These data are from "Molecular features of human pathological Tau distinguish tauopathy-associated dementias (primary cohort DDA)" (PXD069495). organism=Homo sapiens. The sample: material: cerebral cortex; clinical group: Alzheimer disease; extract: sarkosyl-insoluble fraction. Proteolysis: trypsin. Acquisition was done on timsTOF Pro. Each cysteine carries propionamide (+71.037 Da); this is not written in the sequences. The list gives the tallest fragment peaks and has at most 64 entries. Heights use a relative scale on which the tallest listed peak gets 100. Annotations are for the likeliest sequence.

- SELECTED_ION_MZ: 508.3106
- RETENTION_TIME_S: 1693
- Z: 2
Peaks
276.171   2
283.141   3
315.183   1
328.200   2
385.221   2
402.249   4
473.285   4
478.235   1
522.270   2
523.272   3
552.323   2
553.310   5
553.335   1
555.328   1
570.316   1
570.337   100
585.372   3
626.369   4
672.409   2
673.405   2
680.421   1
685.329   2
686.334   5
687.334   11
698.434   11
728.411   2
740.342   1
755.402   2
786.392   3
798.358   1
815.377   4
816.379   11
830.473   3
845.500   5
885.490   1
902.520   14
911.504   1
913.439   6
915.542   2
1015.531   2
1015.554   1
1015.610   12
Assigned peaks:
| m/z | ion |
|---|---|
| 402.25 | y4 |
| 473.29 | y5 +A |
| 570.34 | y6 +P |
| 698.43 | y7 +K |
| 845.50 | y8 +F |
| 902.52 | y9 +G |
| 728.41 | b8 |
| 328.20 | y3-17 |
| 385.22 | y4-17 |
| 553.31 | y6-17 |
| 885.49 | y9-17 |
| 1015.61 | precursor |
| 276.17 | int(FK) |
| 283.14 | int(PAGG) |
Candidate: IGFKPAGGIR
Conf.: almost certain
Alternatives: none in contention
Chemical formula: C47H78N14O11 | Calculated mass: 1014.5974 Da | Share of listed intensity explained: 67% | Taxon: Homo sapiens | Measured neutral mass: 1014.607 Da